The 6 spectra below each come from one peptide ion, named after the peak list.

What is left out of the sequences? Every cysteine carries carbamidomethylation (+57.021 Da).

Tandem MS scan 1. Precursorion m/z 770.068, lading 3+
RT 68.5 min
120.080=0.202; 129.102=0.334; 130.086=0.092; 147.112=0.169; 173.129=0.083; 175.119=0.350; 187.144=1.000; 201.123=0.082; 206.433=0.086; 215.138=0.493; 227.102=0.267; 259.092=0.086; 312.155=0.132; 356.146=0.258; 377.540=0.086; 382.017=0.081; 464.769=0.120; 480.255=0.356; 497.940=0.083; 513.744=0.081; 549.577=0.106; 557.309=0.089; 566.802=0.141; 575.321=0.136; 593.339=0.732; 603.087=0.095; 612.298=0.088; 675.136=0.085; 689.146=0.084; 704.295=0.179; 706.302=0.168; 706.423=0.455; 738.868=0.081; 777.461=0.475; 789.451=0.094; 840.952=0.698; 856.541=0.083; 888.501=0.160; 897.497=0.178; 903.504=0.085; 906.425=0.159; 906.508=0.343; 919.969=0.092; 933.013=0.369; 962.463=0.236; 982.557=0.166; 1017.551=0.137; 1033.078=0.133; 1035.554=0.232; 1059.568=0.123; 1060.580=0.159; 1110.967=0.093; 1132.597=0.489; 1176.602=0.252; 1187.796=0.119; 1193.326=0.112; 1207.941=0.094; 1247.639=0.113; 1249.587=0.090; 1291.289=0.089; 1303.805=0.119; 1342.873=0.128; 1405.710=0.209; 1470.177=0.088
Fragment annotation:
175.119,y(1) +R
480.255,y(4) +SAF
593.339,y(5) +L
706.423,y(6) +I
777.461,y(7) +A
906.508,y(8) +E
1035.554,y(9) +E
1132.597,y(10) +P
566.802,y(10)^2+
1247.639,y(11) +D
1405.710,y(13) +GT
215.138,b(2) +TL
789.451,b(7)
903.504,b(8) +N
1176.602,b(11) +GTD
888.501,y(8)-18
187.144,a(2)
173.129,int. LS-28
201.123,int. LS
227.102,int. PE
259.092,int. EE
356.146,int. PEE
120.080,Imm-F
Best candidate: TLFGEKLNGTDPEEAILSAFR, probability 99%
Molecular formula: C103H162N26O34; Order not shown by the fragments: T1-L2, F3-L7, G9-T10, S18-F20

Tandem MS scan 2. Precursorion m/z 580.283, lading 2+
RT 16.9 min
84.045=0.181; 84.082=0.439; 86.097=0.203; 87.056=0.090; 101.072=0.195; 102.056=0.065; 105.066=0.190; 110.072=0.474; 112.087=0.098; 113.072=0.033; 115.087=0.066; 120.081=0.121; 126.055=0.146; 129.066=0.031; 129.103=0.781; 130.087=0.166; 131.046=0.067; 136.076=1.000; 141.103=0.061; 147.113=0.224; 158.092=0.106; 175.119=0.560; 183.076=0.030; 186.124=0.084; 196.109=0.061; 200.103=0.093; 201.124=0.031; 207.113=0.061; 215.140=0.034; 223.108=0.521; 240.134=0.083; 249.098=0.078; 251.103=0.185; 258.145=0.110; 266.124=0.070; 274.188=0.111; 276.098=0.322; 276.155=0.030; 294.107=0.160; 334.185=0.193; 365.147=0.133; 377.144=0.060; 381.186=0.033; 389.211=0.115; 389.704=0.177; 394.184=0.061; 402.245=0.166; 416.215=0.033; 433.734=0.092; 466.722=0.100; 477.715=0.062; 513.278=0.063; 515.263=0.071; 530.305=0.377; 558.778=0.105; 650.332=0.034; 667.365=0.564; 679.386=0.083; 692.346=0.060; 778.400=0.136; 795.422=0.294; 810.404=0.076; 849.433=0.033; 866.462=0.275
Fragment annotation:
175.119,y(1) +R
274.188,y(2) +V
402.245,y(3) +Q
530.305,y(4) +Q
667.365,y(5) +H
334.185,y(5)^2+
795.422,y(6) +Q
866.462,y(7) +A
433.734,y(7)^2+
515.263,y(8)^2+ +Y
131.046,b(1) +(+43.01)-S
294.107,b(2) +Y
365.147,b(3) +A
158.092,y(1)-17
513.278,y(4)-17
650.332,y(5)-17
778.400,y(6)-17
389.704,y(6)-17^2+
849.433,y(7)-17
276.098,b(2)-18
200.103,int. AQ
266.124,int. QH
394.184,int. QHQ
84.045,Imm-Q-17
101.072,Imm-Q
110.072,Imm-H
112.087,Imm-R-17
136.076,Imm-Y
Best candidate: (+43.01)-SYAQHQQVR, probability 99%
Molecular formula: C48H74N18O16; Order not shown by the fragments: none

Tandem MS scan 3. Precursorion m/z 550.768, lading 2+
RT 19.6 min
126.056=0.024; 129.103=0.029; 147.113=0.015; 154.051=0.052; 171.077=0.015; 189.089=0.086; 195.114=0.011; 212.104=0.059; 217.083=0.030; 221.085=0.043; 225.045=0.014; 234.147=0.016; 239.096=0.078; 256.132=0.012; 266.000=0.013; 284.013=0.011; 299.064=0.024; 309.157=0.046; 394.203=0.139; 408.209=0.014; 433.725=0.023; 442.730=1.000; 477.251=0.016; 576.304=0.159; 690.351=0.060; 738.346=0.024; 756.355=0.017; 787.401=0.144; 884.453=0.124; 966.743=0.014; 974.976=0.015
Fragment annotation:
147.113,y(1) +K
234.147,y(2) +S
408.209,y(4) +SS
576.304,y(6) +PA
690.351,y(7) +N
787.401,y(8) +P
394.203,y(8)^2+
884.453,y(9) +P
442.730,y(9)^2+
217.083,b(2) +SE
129.103,y(1)-18
433.725,y(9)-18^2+
189.089,a(2)
195.114,int. PP
212.104,int. PN
256.132,int. PAS
309.157,int. PPN
477.251,int. PPNPA
Best candidate: SEPPNPASSSK, probability 99%
Molecular formula: C45H73N13O19; Order not shown by the fragments: S1-E2, P6-A7

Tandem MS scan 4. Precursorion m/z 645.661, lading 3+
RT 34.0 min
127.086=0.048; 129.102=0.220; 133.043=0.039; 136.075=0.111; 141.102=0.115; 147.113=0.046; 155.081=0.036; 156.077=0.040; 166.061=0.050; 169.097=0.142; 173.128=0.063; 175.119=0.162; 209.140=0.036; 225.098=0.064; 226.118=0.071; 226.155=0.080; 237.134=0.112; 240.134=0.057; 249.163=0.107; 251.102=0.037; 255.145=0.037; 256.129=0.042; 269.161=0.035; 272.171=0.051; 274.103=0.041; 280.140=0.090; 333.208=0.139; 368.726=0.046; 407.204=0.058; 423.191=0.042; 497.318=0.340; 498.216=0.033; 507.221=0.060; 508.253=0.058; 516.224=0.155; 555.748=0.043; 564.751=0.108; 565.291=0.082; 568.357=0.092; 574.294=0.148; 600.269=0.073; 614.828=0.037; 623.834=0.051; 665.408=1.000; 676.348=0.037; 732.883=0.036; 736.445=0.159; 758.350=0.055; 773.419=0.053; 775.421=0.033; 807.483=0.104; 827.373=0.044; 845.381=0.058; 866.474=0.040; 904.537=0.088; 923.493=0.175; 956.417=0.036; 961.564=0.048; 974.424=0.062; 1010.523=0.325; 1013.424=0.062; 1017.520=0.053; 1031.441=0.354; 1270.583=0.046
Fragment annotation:
175.119,y(1) +R
272.171,y(2) +P
497.318,y(4) +PK
249.163,y(4)^2+
568.357,y(5) +A
665.408,y(6) +P
333.208,y(6)^2+
736.445,y(7) +A
368.726,y(7)^2+
807.483,y(8) +A
904.537,y(9) +P
961.564,y(10) +G
169.097,b(2) +PA
407.204,b(4) +TH
508.253,b(5) +T
758.350,b(7) +SY
845.381,b(8) +S
423.191,b(8)^2+
974.424,b(9) +E
1031.441,b(10) +G
516.224,b(10)^2+
564.751,b(11)^2+ +P
600.269,b(12)^2+ +A
255.145,y(2)-17
827.373,b(8)-18
956.417,b(9)-18
1013.424,b(10)-18
507.221,b(10)-18^2+
555.748,b(11)-18^2+
141.102,a(2)
127.086,int. GP-28
155.081,int. GP
226.118,int. GPA
226.155,int. PK
240.134,int. PAA
251.102,int. SY
274.103,int. SEG
136.075,Imm-Y
Best candidate: PATHTSYSEGPAAPAPKPR, probability 99%
Molecular formula: C85H131N25O27; Order not shown by the fragments: P1-A2, T3-H4, S6-Y7, P16-K17

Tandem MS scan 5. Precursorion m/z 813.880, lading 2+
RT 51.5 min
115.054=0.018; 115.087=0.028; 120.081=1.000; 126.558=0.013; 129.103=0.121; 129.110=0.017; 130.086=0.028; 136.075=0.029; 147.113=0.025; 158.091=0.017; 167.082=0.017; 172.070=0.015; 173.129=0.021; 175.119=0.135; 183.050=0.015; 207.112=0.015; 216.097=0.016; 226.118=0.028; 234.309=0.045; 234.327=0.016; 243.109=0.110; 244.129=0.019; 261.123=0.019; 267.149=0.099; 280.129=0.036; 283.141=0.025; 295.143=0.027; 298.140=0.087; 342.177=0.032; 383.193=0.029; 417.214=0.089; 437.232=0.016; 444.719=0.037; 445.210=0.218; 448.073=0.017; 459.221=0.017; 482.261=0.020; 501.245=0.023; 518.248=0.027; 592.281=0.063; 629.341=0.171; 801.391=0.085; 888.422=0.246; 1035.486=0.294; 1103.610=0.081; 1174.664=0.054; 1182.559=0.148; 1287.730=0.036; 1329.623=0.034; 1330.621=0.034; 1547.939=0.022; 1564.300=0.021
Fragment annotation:
175.119,y(1) +R
501.245,y(3) +YY
629.341,y(4) +K
801.391,y(6) +GD
888.422,y(7) +S
444.719,y(7)^2+
1035.486,y(8) +F
518.248,y(8)^2+
1182.559,y(9) +F
1329.623,y(10) +F
298.140,b(3) +(-17.03)-QSV
445.210,b(4) +F
592.281,b(5) +F
158.091,y(1)-17
280.129,b(3)-18
417.214,a(4)
244.129,int. DK
267.149,int. FF-28
295.143,int. FF
120.081,Imm-F
136.075,Imm-Y
1330.621,y(10) isotope
Best candidate: (-17.03)-QSVFFFSGDKYYR, probability 99%
Molecular formula: C79H103N17O21; Order not shown by the fragments: Q1-V3, G8-D9

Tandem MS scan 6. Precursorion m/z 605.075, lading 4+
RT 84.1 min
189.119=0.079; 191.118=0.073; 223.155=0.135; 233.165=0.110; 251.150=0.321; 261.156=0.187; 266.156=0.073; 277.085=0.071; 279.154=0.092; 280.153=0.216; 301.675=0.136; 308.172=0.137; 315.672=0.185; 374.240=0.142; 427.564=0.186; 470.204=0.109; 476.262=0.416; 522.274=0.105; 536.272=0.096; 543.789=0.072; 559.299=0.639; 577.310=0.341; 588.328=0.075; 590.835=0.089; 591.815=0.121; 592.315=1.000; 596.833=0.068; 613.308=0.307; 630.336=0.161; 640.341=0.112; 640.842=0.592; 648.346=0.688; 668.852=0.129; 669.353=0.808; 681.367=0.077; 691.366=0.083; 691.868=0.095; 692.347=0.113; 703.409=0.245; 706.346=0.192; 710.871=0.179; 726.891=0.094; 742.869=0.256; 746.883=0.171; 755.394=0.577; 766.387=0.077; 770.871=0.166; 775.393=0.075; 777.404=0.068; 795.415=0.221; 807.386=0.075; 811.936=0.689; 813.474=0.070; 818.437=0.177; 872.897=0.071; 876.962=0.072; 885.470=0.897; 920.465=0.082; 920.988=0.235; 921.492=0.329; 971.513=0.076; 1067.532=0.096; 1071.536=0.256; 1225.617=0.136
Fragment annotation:
261.156,y(2) +KN
703.409,y(6)
818.437,y(7) +D
1225.617,y(10) +PYF
613.308,y(10)^2+
691.366,y(11)^2+ +R
755.394,y(12)^2+ +Q
811.936,y(13)^2+ +L
885.470,y(14)^2+ +F
920.988,y(15)^2+ +A
971.513,y(16)^2+ +T
251.150,b(2) +HL
308.172,b(3) +G
476.262,b(5) +PA
577.310,b(6) +T
648.346,b(7) +A
795.415,b(8) +F
596.833,b(11)^2+ +LQR
726.891,b(13)^2+ +PY
746.883,y(12)-17^2+
876.962,y(14)-17^2+
559.299,b(6)-18
280.153,b(6)-18^2+
630.336,b(7)-18
315.672,b(7)-18^2+
777.404,b(8)-18
223.155,a(2)
691.868,y(11)^2+ isotope
921.492,y(15)^2+ isotope
Best candidate: HLGPATAFLQRPYFDSKLNKN, probability 99%
Molecular formula: C111H169N31O30; Order not shown by the fragments: H1-L2, P4-A5, P12-Y13, S16-N19, K20-N21

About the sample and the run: Taxonomy: Homo sapiens. The technique used to fragment the peptides was HCD.